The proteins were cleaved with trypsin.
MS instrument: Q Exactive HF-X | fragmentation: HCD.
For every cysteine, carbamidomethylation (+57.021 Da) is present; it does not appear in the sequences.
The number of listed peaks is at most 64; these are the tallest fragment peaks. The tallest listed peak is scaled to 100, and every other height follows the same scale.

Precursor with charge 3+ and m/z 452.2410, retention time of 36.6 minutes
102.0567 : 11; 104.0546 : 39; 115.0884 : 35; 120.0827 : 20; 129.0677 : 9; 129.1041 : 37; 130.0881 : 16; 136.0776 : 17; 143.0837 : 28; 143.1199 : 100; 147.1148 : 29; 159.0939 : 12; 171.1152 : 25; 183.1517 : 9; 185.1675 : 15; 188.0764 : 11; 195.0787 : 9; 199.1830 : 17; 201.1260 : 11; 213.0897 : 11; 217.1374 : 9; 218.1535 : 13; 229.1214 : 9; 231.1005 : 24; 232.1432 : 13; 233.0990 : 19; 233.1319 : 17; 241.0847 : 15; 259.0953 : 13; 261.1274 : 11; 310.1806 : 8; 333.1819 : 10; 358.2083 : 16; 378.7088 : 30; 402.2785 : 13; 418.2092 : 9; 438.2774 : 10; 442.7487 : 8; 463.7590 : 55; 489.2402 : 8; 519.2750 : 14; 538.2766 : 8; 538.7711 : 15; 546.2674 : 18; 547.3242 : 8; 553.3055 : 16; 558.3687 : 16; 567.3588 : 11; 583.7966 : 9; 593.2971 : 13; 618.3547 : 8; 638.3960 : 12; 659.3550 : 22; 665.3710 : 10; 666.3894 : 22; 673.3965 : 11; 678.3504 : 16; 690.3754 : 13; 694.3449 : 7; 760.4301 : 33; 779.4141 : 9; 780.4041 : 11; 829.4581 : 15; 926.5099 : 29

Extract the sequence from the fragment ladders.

The precursor, m/z 452.2410 with charge state 3+, has neutral mass 1353.701 Da.

The y series is read from the C-terminus and starts from water plus a proton (19.018):
y1 147.1148: +128.0970 = K
y2 310.1806: +163.0658 = Y
y3 438.2774: +128.0968 = K
y4 553.3055: +115.0281 = D
y5 666.3894: +113.0839 = L/I
y6 829.4581: +163.0687 = Y
y7 926.5099: +97.0518 = P
MH+ exceeds the last y ion by 428.20, corresponding to residues not identified by this step

That gives [428.20]PYLDKYK; these steps do not settle the rest. Any L could be I.

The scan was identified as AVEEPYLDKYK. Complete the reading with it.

428.20 Da is AVEE, whose residues add up to 428.191.
Its calculated mass is 1353.682 Da, and the precursor gives 1353.701.

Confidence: 99%
Labelled peaks:
102.0567 → Imm-E
129.1041 → y1-H2O
130.0881 → y1-NH3
136.0776 → Imm-Y
143.1199 → a2
147.1148 → y1
171.1152 → b2
310.1806 → y2
438.2774 → y3
463.7590 → y7²⁺
489.2402 → int PYLD
519.2750 → y8-H2O²⁺
553.3055 → y4
583.7966 → y9-H2O²⁺
666.3894 → y5
780.4041 → int PYLDKY
829.4581 → y6
926.5099 → y7